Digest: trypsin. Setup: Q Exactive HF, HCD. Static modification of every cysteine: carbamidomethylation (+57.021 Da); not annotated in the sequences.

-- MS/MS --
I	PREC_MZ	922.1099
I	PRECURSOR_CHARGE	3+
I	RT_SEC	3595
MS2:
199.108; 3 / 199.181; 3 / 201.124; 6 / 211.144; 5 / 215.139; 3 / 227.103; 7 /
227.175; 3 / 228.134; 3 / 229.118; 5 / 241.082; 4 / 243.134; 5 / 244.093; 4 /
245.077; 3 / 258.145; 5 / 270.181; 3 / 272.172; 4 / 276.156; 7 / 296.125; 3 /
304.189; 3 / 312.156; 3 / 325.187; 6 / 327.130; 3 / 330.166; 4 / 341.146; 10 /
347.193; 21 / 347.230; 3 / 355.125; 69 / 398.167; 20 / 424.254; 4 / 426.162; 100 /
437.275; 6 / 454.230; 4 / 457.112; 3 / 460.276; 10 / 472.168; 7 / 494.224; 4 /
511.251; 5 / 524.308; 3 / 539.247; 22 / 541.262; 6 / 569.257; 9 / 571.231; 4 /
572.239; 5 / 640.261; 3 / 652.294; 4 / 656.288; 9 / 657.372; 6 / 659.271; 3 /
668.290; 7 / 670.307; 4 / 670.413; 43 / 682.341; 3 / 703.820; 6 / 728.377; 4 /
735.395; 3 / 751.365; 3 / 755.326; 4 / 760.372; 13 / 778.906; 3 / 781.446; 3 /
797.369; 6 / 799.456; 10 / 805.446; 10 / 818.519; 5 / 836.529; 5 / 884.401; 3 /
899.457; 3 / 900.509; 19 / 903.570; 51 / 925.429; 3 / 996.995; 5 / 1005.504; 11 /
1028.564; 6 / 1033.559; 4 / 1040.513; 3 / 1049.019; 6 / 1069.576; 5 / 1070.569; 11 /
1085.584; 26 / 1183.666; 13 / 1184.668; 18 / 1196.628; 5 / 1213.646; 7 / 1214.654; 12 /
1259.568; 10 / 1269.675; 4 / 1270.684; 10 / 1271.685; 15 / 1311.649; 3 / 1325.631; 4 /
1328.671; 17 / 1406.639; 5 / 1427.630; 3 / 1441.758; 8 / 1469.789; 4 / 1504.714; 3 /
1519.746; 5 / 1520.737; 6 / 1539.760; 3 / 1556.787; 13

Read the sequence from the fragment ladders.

The uncharged mass of the precursor at m/z 922.1099 (3+) is 2763.308 Da.

y fragments, read from the C-terminus, starting with one water and one proton (19.018):
y2 276.156: +257.138 = a gap (could be E + K, or R + T, in either order)
y3 347.193: +71.037 = A
y4 460.276: +113.083 = L/I
y6 670.413: +210.137 = a gap (could be L/I + P, in either order)
y7 799.456: +129.043 = E
y8 900.509: +101.053 = T
y9 1028.564: +128.055 = Q
y10 1085.584: +57.020 = G
y11 1213.646: +128.062 = Q
y12 1328.671: +115.025 = D
y13 1441.758: +113.087 = L/I
y14 1556.787: +115.029 = D
Difference between MH+ and the last y ion: 1207.53 = an unresolved gap

With a proton (1.007) as the starting point, the b ladder from the N-terminus reads:
b? 241.082: +240.075 = an unresolved gap
b? 355.125: +114.043 = N
b? 426.162: +71.037 = A
b? 539.247: +113.085 = L/I
b? 668.290: +129.043 = E
b? 755.326: +87.036 = S

Given the precursor mass, the b ion at 755.326 and the y ion at 1556.787 break bonds that are 453.21 apart: an unresolved gap

That gives <240.075>NALES<453.21>DLDQGQTE<210.137>LA<257.138>; these steps do not settle the rest. L = Leu or Ile.

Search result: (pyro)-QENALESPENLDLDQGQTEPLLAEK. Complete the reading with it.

240.075 = (pyro)-QE (calculated 240.075)
453.21 = PENL (calculated 453.222)
210.137 = PL (calculated 210.137)
257.138 = EK (calculated 257.138)
Its calculated mass is 2763.309 Da, and the precursor gives 2763.308.

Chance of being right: 0.99
Peak labels: 199.108 internal PE-CO, 199.181 internal LL-CO, 201.124 internal LD-CO, 211.144 internal PL, 215.139 internal LE-CO, 227.103 internal PE, 227.175 internal LL, 228.134 internal NL, 229.118 internal LD, 241.082 b2, 243.134 internal LE, 244.093 internal EN, 258.145 y2-H2O, 276.156 y2, 327.130 a3, 330.166 y3-NH3, 341.146 internal PEN, 347.193 y3, 355.125 b3, 398.167 a4, 426.162 b4, 454.230 internal PENL, 460.276 y4, 511.251 a5, 524.308 internal PLLAE, 539.247 b5, 569.257 internal PENLD, 668.290 b6, 670.413 y6, 682.341 internal PENLDL, 755.326 b7, 781.446 y7-H2O, 799.456 y7, 900.509 y8, 996.995 y18-NH3^2, 1005.504 y18^2, 1028.564 y9, 1040.513 y19-NH3^2, 1049.019 y19^2, 1085.584 y10, 1213.646 y11, 1311.649 y12-NH3, 1328.671 y12, 1441.758 y13, 1539.760 y14-NH3, 1556.787 y14